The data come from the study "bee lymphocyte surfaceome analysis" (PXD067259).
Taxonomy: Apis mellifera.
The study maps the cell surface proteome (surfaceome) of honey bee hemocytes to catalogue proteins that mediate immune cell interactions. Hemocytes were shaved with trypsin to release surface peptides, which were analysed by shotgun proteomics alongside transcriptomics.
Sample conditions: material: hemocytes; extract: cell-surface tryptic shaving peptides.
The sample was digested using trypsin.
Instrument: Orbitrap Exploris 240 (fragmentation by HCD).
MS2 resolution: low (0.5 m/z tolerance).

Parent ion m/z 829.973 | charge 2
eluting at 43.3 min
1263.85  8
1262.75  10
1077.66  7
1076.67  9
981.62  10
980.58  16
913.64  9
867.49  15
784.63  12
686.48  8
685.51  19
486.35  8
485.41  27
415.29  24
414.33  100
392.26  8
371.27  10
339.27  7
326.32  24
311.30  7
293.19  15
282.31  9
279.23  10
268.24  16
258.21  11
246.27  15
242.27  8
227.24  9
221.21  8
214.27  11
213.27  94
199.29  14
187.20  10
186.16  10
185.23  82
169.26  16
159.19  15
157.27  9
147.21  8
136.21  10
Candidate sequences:
1) VLLAGEYEVSLAPAVK - almost certain, 99%
Intensity explained: 66%
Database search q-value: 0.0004
Protein match: Transmembrane emp24 domain-containing protein bai (LOC409026, A0A7M7R370)
Position in protein: 38-53
Species: Apis mellifera
Cleavage: one end was not made by the enzyme
Order not fixed by the main ion series: V1-L2, G5-E6, S10-L11, P13-A14
What each peak is: {"136.21": "Y immonium", "147.21": "y1", "185.23": "a2", "213.27": "b2", "246.27": "y2", "326.32": "b3", "414.33": "y4", "415.29": "y4 iso1", "485.41": "y5", "486.35": "y5 iso1", "685.51": "y7", "686.48": "y7 iso1", "784.63": "y8", "913.64": "y9", "1076.67": "y10", "1077.66": "y10 iso1", "1262.75": "y12", "1263.85": "y12 iso1"}